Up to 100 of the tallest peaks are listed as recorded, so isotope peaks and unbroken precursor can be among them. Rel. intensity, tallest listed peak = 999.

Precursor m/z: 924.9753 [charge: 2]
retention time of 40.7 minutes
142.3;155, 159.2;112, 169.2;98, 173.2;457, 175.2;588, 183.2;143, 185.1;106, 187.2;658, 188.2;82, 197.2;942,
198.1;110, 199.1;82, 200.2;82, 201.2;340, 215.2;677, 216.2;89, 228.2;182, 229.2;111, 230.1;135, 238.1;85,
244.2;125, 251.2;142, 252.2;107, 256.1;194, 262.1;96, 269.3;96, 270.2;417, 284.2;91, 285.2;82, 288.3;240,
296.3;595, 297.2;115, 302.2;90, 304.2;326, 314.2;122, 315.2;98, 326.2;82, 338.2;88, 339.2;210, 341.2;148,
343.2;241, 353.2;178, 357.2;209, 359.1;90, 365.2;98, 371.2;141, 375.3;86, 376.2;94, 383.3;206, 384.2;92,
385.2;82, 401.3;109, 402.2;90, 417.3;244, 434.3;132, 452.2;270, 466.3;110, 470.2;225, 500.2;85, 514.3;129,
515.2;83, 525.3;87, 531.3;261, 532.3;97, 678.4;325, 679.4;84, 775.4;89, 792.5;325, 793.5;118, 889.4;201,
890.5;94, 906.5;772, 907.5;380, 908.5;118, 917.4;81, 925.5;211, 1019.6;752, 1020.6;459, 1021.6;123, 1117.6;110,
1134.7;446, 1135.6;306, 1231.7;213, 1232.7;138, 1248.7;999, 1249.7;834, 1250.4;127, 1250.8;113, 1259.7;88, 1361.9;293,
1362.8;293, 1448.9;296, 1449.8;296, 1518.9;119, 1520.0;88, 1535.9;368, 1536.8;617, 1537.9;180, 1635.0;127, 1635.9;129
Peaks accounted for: y1 +R = 175.2 | y2 +E = 304.2 | y3 +L = 417.3 | y4 +N = 531.3 | y5 +F = 678.4 | y6 +N = 792.5 | y7 +N = 906.5 | y8 +I = 1019.6 | y9 +D = 1134.7 | y10 +N = 1248.7 | y11 +I = 1361.9 | y12 +S = 1448.9 | y13 +S = 1535.9 | y14 +V = 1635.0 | b2 +IT = 215.2 | b3 +V = 314.2 | b4 +S = 401.3 | y4-NH3 = 514.3 | y6-NH3 = 775.4 | y9-NH3 = 1117.6 | y10-NH3 = 1231.7 | b2-H2O = 197.2 | b3-H2O = 296.3 | b4-H2O = 383.3 | b5-H2O = 470.2 | a2 = 187.2 | y4 isotope = 532.3 | y5 isotope = 679.4 | y6 isotope = 793.5 | y7 isotope = 907.5 | y8 isotope = 1020.6 | y9 isotope = 1135.6 | y10-NH3 isotope = 1232.7 | y10 isotope = 1249.7 | y11 isotope = 1362.8 | y12 isotope = 1449.8 | y14 isotope = 1635.9
Best candidate: ITVSSINDINNFNLER, 0.99
Calculated mass: 1847.9377 Da | Error: -0.9 ppm | Matched intensity: 59% | Taxon: Apis mellifera

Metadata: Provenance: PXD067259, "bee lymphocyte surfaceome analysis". The sample is from Apis mellifera. Recorded for this sample: material: hemocytes; extract: cell-surface tryptic shaving peptides. Proteolytic enzyme: trypsin. Fragmentation: HCD; instrument: Orbitrap Exploris 240. Fragment masses are of low resolution, good to about 0.5 m/z.